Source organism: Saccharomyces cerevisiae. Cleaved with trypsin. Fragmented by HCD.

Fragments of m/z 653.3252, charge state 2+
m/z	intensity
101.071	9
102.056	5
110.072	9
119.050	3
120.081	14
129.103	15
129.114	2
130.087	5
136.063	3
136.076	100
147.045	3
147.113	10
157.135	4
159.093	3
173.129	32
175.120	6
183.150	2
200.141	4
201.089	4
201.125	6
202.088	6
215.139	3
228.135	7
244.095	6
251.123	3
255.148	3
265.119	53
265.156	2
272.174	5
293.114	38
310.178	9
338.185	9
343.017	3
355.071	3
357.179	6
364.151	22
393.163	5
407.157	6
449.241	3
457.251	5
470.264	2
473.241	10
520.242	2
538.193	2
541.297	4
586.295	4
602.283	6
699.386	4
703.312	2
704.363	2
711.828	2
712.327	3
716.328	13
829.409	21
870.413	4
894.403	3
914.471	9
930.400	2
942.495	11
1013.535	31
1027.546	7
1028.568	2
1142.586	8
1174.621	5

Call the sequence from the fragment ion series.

Neutral mass 1304.636 Da (precursor m/z 653.3252, 2+).

With water plus a proton (19.018) as the starting point, the y ladder from the C-terminus reads:
y1 147.113: +128.095 = K
y2 310.178: +163.065 = Y
y3 473.241: +163.063 = Y
y4 602.283: +129.042 = E
y5 716.328: +114.045 = N
y6 829.409: +113.081 = L/I
y7 942.495: +113.086 = L/I
y8 1013.535: +71.040 = A
y9 1142.586: +129.051 = E
From the last y ion to the intact peptide (MH+): 163.06 = Y

b series | from N-terminus | start H+ (1.007):
b2 293.114: +292.107 = a gap that fits E + Y (order open)
b3 364.151: +71.037 = A
b(n) 704.363: +340.212 = a gap, not read here

The peptide in the match is YEALLNEYYK, at 1304.629 Da by calculation. These steps cannot tell L from I.

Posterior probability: 99%
Assignments: 136.076 [Y immonium] | 265.119 [a2] | 293.114 [b2] | 1013.535 [y8] | 364.151 [b3] | 829.409 [y6] | 129.103 [y1-H2O] | 716.328 [y5] | 942.495 [y7] | 473.241 [y3] | 147.113 [y1] | 310.178 [y2] | 1142.586 [y9] | 228.135 [int. LN] | 357.179 [int. LNE] | 407.157 [int. NEY] | 602.283 [y4] | 244.095 [int. NE] | 102.056 [E immonium] | 130.087 [y1-NH3] | 200.141 [int. LN-CO] | 201.089 [int. EA] | 704.363 [b6] | 470.264 [int. LLNE] | 520.242 [int. LNEY]